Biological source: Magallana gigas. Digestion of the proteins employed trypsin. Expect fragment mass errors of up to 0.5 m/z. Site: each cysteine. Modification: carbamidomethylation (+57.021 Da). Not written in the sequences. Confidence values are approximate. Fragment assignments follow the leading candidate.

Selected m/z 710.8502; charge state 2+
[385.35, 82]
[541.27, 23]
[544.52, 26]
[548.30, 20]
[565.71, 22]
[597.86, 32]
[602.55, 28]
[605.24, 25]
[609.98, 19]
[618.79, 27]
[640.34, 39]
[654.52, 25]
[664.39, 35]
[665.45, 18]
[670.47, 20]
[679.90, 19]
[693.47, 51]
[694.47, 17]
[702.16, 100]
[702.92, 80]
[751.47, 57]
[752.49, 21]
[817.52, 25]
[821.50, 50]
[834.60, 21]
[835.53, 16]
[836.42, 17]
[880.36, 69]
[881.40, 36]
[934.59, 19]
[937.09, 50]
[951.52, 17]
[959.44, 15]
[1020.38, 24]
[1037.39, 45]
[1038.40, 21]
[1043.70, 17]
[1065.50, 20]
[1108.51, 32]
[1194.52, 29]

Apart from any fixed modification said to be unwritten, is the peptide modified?
Nope.

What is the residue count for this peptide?
The peptide has 13 residues.

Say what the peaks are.
m/z 541.27: b5
m/z 597.86: y11++
m/z 654.52: y12++
m/z 664.39: y6
m/z 665.45: y6 iso1
m/z 670.47: b6
m/z 702.16: p-H2O++
m/z 751.47: y7
m/z 752.49: y7 iso1
m/z 836.42: b8-H2O
m/z 880.36: y8
m/z 881.40: y8 iso1
m/z 951.52: y9
m/z 1065.50: y10
m/z 1194.52: y11

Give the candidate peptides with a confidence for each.
  ILENAESPEFSGK [99%]

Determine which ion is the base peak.
That's p-H2O++ at m/z 702.16, in other words the whole peptide after loss of water.

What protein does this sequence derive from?
Dehydrogenase/reductase SDR family member 1 (A0A8W8KA15), residues 242 to 254; number of other genes with the same peptide: 1.